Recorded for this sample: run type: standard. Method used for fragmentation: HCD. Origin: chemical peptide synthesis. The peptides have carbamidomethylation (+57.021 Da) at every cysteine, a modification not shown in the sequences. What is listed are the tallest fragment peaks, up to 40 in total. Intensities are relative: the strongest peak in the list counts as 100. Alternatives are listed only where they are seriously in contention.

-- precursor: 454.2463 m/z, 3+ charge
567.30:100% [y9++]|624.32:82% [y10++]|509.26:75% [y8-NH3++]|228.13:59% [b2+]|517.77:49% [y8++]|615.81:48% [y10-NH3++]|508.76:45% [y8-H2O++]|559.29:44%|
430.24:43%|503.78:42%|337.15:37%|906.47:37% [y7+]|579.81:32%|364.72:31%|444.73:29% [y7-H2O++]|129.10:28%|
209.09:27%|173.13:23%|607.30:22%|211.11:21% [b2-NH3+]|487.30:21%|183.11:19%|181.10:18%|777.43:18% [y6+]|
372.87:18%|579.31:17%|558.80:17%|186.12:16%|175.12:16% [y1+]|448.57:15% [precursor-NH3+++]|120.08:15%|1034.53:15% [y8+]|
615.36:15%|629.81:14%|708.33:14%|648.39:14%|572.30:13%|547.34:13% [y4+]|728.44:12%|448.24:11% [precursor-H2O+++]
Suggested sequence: LNVQEETMKIR (very strong)
Mods: none
Elemental formula: C57H101N17O19S
Calculated monoisotopic mass: 1359.7180 Da
Share of listed intensity explained: 53%
Observed mass: 1359.717 Da
Order taken from the database: E6-T7, M8-I10